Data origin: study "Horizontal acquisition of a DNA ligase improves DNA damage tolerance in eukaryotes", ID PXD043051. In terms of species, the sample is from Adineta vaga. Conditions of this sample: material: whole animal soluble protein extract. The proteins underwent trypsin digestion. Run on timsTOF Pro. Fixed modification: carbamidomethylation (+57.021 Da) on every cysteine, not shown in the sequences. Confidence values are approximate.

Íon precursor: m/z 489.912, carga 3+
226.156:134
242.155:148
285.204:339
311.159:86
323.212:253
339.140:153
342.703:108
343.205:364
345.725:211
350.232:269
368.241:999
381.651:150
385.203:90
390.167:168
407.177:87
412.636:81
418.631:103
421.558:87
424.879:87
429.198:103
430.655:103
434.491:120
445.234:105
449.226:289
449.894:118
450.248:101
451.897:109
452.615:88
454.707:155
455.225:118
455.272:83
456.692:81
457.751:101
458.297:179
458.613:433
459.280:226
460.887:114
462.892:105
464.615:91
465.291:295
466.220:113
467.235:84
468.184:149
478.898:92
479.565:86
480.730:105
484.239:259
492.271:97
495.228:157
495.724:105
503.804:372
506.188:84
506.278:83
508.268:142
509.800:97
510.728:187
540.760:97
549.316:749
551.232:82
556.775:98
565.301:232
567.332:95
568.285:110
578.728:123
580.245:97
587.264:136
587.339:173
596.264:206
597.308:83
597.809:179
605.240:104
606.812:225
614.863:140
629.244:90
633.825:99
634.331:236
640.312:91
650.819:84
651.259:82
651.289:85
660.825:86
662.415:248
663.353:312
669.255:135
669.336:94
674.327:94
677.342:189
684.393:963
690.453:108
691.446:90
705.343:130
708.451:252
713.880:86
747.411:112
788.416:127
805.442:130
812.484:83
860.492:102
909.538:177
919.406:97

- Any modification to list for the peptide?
  No, there is none to report.

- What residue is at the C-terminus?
  Lysine, i.e. K.

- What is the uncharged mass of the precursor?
  1466.714 Da, the result of (m/z minus 1.00728) times 3.

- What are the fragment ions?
  549.32  y(5)
662.42  y(6)
457.75  y(8)(2+)
565.30  y(10)(2+)
633.83  y(11)(2+)
677.34  y(12)(2+)
451.90  y(12)(3+)
339.14  b(3)
669.26  b(6)
919.41  b(8)
510.73  b(9)(2+)
556.78  y(10)-NH3(2+)
651.26  b(6)-H2O
596.26  b(11)-NH3(2+)
484.24  p-NH3(3+)

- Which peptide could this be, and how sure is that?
  NSHTNDHLTSTLK - very strong, 99%